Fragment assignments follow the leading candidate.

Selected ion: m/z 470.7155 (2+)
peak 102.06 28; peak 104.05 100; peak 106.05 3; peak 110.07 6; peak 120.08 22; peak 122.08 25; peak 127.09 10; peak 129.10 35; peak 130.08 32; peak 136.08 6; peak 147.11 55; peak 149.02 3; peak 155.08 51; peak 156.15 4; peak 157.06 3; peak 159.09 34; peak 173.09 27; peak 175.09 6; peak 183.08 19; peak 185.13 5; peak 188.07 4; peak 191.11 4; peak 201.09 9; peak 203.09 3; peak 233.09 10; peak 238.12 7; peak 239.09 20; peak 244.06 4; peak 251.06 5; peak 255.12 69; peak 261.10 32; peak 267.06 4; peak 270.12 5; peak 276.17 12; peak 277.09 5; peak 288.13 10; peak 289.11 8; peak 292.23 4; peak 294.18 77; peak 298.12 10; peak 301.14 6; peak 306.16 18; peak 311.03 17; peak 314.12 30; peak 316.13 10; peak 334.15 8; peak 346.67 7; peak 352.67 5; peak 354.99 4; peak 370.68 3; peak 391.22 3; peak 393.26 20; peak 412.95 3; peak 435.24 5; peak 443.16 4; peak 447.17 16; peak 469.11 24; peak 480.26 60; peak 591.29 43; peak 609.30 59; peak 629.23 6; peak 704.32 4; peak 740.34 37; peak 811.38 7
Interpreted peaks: y1 +K 147.11, y2 +F 294.18, y3 +W 480.26, y4 +E 609.30, y5 +M 740.34, y5(2+) 370.68, y6 +A 811.38, b2 +EA 201.09, y1-18 129.10, y4-18 591.29, b2-18 183.08, b3-18 314.12, b4-18 443.16, b5-18 629.23, a1 102.06, a2 173.09, internal-AM-28 175.09, internal-AM 203.09, internal-EW-18 298.12, internal-WF-28 306.16, internal-EW 316.13, internal-WF 334.15, internal-MEW 447.17, Imm-M 104.05, Imm-F 120.08, Imm-W 159.09
Suggested sequence: EAMEWFK
ID confidence: 99%
Formula: C44H61N9O12S; Error: +0.4 ppm; Cleavages seen: 6 of 6; Measured neutral mass: 939.416 Da; Order taken from the database: none

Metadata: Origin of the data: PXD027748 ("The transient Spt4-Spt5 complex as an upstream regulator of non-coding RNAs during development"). Species sampled: Paramecium tetraurelia. Experimental condition: material: whole-cell extract; time: beginning of sexual cycle (meiosis); medium: WGP medium, then starved; extract: anti-FLAG immunoprecipitate. The protein sample was treated with trypsin for digestion. Instrument of acquisition: Q Exactive.